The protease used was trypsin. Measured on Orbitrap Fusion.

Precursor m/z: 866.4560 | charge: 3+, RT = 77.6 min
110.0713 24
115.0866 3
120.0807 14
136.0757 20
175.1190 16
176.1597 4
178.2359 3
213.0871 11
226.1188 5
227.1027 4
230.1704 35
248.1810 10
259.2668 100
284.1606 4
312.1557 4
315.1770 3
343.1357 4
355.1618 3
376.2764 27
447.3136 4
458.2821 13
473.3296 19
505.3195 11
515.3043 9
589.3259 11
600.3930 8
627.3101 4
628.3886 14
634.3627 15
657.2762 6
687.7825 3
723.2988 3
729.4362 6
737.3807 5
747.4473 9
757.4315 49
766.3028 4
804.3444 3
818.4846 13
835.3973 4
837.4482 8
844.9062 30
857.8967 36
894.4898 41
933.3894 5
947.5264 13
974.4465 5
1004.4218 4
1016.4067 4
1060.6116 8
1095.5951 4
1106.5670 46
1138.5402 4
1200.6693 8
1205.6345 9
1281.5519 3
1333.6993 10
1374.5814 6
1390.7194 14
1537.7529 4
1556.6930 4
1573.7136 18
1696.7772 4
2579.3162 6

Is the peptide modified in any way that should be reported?
Yes (a TMT 6/10/11-plex tag on the N-terminus, oxidation on M12 and a TMT 6/10/11-plex tag on K19).

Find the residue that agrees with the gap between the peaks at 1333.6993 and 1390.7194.
With a residue mass of 57.0215, glycine (G) matches the gap of 57.0201.

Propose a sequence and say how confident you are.
[TMT6plex]-LDGIEHPDVQGM[Oxidation]IEAIEEK[TMT6plex] (confidence 99%)

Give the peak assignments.
110.07 (H immonium); 213.09 (PD internal); 230.17 (intact tag); 312.16 (PDV internal); 376.28 (y1); 458.28 (b2); 505.32 (y2); 515.30 (b3); 600.39 (a4); 628.39 (b4); 634.36 (y3); 729.44 (y4-H2O); 747.45 (y4); 757.43 (b5); 818.48 (y5); 894.49 (b6); 947.53 (y6); 1060.61 (y7); 1106.57 (b8); 1200.67 (y9-CH4SO); 1205.63 (b9); 1333.70 (b10); 1390.72 (b11); 1537.75 (b12)

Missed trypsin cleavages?
None were missed.